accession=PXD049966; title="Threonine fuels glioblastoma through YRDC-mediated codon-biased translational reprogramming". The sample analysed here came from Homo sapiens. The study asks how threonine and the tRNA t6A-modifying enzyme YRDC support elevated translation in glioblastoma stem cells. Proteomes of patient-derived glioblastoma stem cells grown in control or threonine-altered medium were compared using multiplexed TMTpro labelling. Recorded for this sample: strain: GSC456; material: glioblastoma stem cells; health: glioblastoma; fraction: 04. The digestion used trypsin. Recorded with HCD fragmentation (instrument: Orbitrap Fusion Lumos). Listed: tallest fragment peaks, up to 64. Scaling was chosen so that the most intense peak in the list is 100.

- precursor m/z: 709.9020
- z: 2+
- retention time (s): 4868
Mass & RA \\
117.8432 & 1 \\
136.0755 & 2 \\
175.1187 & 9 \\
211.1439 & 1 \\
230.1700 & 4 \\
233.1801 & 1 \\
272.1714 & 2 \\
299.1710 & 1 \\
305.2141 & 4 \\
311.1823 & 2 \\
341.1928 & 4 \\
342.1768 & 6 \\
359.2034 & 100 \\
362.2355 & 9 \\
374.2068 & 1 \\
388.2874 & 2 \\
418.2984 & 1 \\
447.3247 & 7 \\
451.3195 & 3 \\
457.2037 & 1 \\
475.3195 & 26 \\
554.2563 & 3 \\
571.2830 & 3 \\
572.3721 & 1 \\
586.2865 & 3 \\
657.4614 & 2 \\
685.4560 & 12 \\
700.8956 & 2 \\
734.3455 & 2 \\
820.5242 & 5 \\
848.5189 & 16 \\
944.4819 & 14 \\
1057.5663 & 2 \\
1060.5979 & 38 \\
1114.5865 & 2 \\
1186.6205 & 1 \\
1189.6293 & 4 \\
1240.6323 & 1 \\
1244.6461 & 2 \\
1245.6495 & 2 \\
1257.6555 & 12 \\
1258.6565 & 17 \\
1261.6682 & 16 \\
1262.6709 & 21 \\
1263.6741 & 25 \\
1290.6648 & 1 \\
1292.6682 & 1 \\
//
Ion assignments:
- 175.1187: y1
- 359.2034: y3
- 571.2830: y5
- 734.3455: y6
- 944.4819: y8
- 1057.5663: y9
- 362.2355: b1
- 475.3195: b2
- 572.3721: b3
- 685.4560: b4
- 848.5189: b5
- 1060.5979: b7
- 341.1928: y3-H2O
- 342.1768: y3-NH3
- 457.2037: y4-NH3
- 554.2563: y5-NH3
- 447.3247: a2
- 657.4614: a4
- 820.5242: a5
- 700.8956: parent-H2O++
- 211.1439: int. LP
- 374.2068: int. PLY
- 586.2865: int. PLYPD
- 136.0755: imm Y
- 305.2141: tag ion
Plausible peptides:
1. [TMTpro]-GLPLYPDPSR | 0.99
Modifications: a TMTpro tag on the N-terminus
Error: +0.3 ppm
Explained intensity: 69%
Backbone bonds with an ion: 7 of 9
Source protein: Uncharacterized protein FLJ45252 (Q6ZSR9)
Position in protein: 5-14
Organism: Homo sapiens
Precursor neutral mass: 1417.789 Da
Order not fixed by the main ion series: P6-D7, P8-S9